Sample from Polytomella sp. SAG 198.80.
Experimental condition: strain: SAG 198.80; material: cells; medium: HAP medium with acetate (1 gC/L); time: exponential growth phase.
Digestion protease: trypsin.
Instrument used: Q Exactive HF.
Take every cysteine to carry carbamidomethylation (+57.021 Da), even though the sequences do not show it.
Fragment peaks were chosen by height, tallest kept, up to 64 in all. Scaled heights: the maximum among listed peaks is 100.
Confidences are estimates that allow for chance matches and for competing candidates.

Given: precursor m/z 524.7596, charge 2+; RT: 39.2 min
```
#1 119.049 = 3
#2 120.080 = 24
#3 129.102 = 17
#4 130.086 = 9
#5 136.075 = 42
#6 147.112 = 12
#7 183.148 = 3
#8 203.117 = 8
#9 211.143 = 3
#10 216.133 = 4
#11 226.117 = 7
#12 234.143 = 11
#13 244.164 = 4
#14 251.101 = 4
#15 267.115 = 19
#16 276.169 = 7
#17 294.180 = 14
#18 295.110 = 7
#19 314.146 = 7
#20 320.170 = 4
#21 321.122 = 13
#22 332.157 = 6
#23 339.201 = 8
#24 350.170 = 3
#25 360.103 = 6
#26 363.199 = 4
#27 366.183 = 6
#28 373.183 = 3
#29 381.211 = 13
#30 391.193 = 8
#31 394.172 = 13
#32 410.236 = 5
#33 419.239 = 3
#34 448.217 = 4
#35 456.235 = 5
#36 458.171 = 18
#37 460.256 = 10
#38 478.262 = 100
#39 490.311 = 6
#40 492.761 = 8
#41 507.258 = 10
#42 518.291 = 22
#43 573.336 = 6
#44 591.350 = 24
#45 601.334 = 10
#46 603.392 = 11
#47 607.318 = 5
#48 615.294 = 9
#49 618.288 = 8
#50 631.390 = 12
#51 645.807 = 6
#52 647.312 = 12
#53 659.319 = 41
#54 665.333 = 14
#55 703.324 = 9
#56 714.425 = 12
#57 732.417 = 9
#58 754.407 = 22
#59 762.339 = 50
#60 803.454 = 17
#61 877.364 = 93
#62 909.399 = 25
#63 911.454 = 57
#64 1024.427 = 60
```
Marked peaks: 120.080: F immonium; 129.102: y(1)-H2O; 130.086: y(1)-NH3; 136.075: Y immonium; 147.112: y(1); 267.115: a(2); 276.169: y(2)-H2O; 294.180: y(2); 295.110: b(2); 314.146: internal PSF-H2O; 332.157: internal PSF; 363.199: y(3)-H2O; 381.211: y(3); 394.172: b(3)-CH4SO; 458.171: b(3); 460.256: y(4)-H2O; 478.262: y(4); 492.761: p-CH4SO++; 507.258: b(4)-CH4SO; 573.336: y(5)-H2O; 591.350: y(5); 754.407: y(6)
Call: M(ox)FYLPSFK (confidence 99%)
Elemental formula: C52H73N9O12S | Matched intensity: 39% | Bond coverage: 6 of 7 | From protein: glycine--tRNA ligase (PPAR00522_LOCUS5943, A0A7S0YAM2) | Protein positions: 88-95 | Observed mass: 1047.505 Da